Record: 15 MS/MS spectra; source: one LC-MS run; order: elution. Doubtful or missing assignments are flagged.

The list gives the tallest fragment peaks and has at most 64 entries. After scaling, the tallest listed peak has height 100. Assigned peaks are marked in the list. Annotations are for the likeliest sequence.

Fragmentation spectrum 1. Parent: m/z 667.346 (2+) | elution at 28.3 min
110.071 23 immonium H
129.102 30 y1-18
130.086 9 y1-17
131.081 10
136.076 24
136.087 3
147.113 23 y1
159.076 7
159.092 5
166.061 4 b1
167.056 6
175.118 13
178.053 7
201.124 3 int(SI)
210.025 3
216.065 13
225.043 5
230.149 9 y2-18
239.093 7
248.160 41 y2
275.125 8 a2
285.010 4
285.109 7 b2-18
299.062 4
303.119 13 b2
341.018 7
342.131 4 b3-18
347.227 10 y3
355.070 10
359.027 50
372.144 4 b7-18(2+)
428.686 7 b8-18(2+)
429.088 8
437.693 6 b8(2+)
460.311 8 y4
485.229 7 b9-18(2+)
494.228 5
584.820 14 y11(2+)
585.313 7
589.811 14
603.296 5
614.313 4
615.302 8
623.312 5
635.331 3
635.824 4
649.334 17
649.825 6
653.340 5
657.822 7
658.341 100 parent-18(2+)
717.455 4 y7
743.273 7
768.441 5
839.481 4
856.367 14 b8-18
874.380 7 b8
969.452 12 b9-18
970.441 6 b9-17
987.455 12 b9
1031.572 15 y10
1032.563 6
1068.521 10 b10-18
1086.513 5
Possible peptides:
1) (+27.99)-HHGQEGSILVTK 85%
Molecular formula: C57H92N18O19; Matched intensity: 57%; Residues whose order the peaks leave open: G3-E5, G6-I8

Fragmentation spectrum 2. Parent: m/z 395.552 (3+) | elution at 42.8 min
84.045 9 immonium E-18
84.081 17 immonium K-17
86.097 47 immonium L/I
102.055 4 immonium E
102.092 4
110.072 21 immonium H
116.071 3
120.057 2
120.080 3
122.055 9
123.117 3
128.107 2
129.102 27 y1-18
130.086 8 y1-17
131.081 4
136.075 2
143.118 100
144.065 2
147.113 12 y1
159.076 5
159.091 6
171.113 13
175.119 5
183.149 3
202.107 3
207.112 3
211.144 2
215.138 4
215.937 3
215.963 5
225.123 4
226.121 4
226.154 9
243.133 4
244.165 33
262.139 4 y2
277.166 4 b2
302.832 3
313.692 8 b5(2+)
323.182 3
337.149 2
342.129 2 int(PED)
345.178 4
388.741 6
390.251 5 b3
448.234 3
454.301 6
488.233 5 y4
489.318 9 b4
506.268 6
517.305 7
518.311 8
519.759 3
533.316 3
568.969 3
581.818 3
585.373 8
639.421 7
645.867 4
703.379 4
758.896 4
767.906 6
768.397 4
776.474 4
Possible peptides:
1) (+26.02)-HLLVHAPEDK 70%

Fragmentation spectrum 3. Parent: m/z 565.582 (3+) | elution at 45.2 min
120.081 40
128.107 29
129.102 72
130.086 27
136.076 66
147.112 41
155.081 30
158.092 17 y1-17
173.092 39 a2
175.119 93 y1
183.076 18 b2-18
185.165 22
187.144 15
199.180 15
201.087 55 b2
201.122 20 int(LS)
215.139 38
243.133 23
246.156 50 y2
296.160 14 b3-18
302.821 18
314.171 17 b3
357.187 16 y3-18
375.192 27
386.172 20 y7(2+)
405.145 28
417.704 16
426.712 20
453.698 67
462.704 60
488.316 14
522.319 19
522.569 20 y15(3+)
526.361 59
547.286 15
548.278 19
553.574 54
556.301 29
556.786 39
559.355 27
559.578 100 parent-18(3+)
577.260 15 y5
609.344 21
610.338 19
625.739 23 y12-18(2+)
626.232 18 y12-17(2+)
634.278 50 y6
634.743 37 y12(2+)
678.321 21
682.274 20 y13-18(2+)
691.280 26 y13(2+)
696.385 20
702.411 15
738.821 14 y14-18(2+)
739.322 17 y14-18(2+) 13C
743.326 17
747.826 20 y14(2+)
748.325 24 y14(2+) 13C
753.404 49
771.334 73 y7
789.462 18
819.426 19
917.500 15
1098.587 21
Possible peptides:
1) EALLSSAVDHGSDEAR + a calcium ion in place of two protons (+37.947 Da) (site open) 90%

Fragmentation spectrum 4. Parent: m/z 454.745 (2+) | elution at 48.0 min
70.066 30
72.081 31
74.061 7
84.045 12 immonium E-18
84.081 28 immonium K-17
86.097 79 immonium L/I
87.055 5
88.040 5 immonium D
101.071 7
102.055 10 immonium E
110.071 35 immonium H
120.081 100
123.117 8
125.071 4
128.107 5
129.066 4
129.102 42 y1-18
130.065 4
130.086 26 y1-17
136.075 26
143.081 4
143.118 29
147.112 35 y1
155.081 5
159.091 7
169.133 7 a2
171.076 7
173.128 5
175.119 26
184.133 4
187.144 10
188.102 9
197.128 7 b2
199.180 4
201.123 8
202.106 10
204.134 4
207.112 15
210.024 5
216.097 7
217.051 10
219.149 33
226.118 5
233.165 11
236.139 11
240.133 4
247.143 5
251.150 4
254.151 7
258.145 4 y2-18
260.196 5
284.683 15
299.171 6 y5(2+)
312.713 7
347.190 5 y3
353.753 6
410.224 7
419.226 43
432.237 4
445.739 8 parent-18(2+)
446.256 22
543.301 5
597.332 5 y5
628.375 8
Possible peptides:
1) (+26.02)-LGDHIAEK 45%

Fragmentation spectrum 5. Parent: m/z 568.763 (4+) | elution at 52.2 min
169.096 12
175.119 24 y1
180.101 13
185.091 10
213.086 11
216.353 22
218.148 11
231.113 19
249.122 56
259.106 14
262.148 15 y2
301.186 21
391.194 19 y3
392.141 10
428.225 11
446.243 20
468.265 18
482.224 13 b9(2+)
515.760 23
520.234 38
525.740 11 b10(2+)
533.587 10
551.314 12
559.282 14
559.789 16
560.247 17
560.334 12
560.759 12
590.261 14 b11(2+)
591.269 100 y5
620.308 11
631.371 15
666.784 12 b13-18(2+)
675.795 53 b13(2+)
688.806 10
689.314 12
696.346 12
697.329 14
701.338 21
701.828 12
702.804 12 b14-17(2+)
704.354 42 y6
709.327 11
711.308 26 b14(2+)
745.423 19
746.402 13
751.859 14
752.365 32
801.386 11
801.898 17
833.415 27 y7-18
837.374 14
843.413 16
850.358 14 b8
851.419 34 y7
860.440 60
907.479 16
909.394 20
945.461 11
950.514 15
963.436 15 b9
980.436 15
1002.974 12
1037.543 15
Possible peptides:
1) TSHGHC(+57.02)GLLSENGAFLAEESR 99%
Molecular formula: C94H146N30O34S; Matched intensity: 34%; Specificity: one end was not made by the enzyme; Residues whose order the peaks leave open: T1-L8, N12-G13, A17-E18

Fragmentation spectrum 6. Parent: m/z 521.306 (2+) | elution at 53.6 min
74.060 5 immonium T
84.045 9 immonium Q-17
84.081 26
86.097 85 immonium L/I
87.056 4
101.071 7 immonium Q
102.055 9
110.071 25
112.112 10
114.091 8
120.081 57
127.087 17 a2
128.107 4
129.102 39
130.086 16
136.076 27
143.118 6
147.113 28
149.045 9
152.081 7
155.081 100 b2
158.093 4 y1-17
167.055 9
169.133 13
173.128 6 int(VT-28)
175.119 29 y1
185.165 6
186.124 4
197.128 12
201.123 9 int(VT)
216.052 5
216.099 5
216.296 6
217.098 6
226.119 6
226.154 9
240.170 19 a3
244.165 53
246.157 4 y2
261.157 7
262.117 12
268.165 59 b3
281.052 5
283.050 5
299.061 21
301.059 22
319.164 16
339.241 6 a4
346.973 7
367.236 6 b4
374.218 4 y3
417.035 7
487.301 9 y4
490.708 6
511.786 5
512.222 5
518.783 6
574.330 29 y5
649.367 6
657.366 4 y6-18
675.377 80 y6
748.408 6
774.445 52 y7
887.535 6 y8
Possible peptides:
1) (+26.02)-AGIVTSLQAR 85%
Matched intensity: 50%; Residues whose order the peaks leave open: A1-G2

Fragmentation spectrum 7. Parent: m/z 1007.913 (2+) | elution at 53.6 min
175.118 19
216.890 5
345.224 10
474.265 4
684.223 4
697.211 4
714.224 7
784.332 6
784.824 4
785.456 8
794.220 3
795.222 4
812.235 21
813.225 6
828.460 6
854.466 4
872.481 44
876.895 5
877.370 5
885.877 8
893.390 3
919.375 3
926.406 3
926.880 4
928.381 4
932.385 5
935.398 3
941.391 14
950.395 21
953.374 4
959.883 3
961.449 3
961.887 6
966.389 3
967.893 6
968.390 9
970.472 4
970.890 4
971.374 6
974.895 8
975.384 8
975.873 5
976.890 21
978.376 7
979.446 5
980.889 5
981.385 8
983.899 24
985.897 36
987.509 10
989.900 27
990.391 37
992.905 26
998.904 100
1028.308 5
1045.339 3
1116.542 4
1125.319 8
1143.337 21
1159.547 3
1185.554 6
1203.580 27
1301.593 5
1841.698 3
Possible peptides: no reliable match

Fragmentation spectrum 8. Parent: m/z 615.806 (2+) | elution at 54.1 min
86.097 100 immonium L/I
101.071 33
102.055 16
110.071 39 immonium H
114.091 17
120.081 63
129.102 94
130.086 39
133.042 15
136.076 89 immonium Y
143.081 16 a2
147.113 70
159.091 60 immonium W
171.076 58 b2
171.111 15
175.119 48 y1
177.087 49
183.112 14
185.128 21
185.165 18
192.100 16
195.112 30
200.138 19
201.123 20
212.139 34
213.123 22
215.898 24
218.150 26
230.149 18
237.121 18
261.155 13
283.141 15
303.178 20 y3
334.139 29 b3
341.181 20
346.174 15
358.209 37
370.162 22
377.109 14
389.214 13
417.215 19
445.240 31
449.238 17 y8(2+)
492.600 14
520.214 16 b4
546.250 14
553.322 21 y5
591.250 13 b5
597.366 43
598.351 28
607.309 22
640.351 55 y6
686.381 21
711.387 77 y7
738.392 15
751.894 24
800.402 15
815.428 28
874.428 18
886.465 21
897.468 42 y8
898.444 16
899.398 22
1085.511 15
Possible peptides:
1) (+26.02)-SGYWASHLAGR 70%

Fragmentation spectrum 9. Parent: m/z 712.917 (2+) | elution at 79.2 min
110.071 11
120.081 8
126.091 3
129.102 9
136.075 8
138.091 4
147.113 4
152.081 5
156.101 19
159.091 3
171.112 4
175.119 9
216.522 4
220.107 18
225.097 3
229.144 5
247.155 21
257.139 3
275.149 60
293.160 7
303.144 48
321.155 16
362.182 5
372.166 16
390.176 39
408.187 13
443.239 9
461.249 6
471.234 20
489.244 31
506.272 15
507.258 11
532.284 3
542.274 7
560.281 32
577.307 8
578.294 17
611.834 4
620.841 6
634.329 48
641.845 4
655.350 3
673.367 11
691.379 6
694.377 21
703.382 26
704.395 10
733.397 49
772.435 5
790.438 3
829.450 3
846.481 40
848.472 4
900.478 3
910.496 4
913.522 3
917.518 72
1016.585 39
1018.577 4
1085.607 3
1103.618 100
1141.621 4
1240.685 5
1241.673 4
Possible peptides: no peptide assigned

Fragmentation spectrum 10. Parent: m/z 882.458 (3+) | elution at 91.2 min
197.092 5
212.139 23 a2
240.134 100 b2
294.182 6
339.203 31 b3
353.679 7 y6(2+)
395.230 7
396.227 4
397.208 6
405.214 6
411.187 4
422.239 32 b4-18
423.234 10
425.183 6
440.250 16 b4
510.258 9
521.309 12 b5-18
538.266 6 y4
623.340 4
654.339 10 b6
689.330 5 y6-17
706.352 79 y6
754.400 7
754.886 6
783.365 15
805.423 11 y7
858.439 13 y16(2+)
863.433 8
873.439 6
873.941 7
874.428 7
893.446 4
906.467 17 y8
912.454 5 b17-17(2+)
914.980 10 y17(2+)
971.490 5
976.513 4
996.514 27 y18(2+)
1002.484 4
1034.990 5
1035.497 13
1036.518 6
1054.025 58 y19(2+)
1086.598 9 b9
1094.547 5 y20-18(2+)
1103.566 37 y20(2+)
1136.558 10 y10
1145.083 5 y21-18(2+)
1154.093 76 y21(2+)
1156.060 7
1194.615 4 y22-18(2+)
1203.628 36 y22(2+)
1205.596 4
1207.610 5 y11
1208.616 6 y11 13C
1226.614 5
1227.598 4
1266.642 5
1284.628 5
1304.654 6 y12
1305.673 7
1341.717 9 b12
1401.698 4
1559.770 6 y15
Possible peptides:
1) (+26.02)-VNVTVDYIRPASPATETVPAFSER 85%
Matched intensity: 77%; Residues whose order the peaks leave open: V1-N2, P10-S12, T15-E16, P19-A20, F21-R24

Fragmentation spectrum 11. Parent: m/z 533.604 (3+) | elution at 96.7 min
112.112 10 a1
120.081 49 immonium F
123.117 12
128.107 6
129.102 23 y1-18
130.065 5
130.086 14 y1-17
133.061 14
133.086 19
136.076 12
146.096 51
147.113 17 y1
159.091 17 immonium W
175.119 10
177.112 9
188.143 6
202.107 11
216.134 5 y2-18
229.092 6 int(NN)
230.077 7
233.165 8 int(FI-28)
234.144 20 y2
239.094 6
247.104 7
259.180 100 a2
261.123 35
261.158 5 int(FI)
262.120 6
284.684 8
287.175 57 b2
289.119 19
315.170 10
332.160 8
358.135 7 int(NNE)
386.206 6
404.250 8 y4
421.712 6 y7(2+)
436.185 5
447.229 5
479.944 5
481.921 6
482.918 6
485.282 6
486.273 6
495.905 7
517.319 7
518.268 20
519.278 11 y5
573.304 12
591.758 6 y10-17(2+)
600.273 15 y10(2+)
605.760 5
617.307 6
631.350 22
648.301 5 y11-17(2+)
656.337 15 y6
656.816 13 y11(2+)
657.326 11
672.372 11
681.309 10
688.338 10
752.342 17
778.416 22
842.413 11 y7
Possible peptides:
1) (+26.02)-LFINNEWHDAVSK 80%

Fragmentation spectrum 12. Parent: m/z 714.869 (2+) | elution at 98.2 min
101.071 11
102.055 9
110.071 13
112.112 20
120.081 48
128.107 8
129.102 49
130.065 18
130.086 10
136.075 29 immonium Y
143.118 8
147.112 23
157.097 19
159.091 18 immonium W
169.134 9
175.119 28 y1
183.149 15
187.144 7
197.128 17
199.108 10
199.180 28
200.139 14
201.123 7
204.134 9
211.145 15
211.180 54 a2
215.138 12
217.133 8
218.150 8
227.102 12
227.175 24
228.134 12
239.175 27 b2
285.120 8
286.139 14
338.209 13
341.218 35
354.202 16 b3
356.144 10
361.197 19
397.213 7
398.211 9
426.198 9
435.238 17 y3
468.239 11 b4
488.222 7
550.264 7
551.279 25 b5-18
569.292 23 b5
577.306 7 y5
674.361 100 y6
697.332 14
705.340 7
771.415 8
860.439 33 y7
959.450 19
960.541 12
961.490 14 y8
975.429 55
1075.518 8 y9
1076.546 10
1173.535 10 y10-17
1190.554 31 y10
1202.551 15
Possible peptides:
1) (+26.02)-VLDNTWPAAPYR 85%
Matched intensity: 38%; Residues whose order the peaks leave open: V1-L2, P10-Y11

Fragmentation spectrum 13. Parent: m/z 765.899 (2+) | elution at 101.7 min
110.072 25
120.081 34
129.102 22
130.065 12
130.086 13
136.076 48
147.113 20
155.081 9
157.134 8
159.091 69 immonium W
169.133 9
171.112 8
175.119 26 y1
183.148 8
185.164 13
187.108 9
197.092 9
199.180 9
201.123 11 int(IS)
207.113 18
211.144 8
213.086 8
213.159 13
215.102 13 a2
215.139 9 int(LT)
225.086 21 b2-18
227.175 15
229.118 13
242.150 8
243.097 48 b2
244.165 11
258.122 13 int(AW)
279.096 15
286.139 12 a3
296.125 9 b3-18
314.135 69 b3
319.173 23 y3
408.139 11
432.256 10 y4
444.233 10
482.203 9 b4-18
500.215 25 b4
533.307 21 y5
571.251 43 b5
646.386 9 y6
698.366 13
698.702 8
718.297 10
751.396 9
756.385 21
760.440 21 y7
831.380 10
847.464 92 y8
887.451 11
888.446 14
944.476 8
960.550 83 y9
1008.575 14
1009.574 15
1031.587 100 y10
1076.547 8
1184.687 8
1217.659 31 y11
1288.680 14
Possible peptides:
1) (+42.01)-EAAWAISNLTISGR 90%
Molecular formula: C67H107N19O22; Matched intensity: 58%; Residues whose order the peaks leave open: E1-A2, S12-G13

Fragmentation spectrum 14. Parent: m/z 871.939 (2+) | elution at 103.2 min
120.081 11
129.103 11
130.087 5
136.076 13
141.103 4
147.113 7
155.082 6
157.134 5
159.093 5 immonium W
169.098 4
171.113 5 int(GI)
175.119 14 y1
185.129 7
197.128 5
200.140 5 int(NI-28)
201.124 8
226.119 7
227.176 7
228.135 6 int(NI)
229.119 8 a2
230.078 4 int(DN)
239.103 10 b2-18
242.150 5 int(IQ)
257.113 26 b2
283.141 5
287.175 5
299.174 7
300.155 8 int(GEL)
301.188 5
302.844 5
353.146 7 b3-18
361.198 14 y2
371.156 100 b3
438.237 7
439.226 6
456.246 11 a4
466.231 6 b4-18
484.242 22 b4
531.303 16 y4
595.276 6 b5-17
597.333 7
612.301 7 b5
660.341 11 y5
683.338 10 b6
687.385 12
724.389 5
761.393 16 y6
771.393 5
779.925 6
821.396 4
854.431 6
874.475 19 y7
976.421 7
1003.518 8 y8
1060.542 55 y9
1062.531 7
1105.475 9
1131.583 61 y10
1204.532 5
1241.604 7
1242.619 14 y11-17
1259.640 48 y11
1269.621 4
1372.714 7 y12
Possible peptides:
1) (+42.01)-VDNIQAGELTEGIWR 75%

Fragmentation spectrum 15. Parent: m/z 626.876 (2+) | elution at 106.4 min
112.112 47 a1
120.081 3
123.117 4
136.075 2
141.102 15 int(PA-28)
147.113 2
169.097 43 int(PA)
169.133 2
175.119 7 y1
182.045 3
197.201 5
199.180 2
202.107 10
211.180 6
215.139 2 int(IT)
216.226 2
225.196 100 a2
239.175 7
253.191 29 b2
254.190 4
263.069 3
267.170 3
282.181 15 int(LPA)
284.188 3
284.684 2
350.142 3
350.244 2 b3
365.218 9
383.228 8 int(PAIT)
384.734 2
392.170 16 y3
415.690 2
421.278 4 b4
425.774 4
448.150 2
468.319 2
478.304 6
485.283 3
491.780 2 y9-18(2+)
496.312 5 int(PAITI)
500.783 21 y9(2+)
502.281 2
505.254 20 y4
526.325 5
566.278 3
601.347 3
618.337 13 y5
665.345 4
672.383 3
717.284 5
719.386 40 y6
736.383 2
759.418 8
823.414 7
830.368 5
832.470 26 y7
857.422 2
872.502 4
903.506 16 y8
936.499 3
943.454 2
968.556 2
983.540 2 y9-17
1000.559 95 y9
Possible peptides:
1) (+26.02)-LLPAITILGC(+57.02)R 80%

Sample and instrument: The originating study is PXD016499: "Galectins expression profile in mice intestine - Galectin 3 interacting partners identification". The sample was sourced from Mus musculus. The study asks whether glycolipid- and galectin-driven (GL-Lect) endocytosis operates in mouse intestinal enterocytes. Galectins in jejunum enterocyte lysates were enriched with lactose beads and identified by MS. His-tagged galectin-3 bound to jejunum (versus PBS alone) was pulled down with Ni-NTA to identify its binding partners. Recorded for this sample: strain: C57BL/6; material: jejunum enterocytes. Digestion enzyme: trypsin. Spectra were acquired by HCD fragmentation.